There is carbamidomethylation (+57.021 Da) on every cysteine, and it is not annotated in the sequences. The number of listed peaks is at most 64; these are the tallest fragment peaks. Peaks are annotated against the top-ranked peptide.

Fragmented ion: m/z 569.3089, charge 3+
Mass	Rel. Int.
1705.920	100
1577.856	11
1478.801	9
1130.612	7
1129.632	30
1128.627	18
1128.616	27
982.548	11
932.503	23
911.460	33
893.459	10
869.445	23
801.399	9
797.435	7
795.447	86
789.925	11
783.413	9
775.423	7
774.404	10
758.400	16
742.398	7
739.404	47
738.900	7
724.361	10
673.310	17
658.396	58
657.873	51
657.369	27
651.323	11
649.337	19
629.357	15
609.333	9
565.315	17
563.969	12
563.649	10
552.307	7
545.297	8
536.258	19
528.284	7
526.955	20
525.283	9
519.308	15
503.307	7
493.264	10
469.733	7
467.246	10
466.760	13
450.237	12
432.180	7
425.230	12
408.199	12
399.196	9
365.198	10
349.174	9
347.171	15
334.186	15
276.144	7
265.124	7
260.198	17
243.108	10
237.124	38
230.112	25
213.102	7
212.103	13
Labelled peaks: 260.198 -> y2 | 658.396 -> y6 | 795.447 -> y7 | 932.503 -> y8 | 466.760 -> y8^2 | 1128.627 -> y10 | 657.369 -> y12^2 | 738.900 -> y13^2 | 1577.856 -> y14 | 230.112 -> b3 | 774.404 -> b8 | 911.460 -> b9 | 212.103 -> b3-18 | 432.180 -> b5-18 | 893.459 -> b9-18 | 651.323 -> b13-17^2 | 1705.920 -> precursor | 334.186 -> PVH internal | 399.196 -> GVNQ internal | 408.199 -> HGVN internal | 450.237 -> TYGK internal
Candidate: GATYGKPVHHGVNQIK [secure]
PTMs: none
Chemical formula: C76H120N24O21
Calculated mass: 1704.9060 Da
Error: -0.7 ppm
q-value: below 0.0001
Stretches of unproven order: G1-A2, G5-K6, P7-V8, G11-Q14, I15-K16

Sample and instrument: Sample species: Oncorhynchus mykiss. Experimental condition: material: posterior intestinal mucosa; treatment: Yersinia ruckeri biotype 2 (A7959-11) bath exposure; time: 3 days post exposure; extract: FASP tryptic digest. Digestion of the proteins employed trypsin. The peptides were measured on TripleTOF 5600.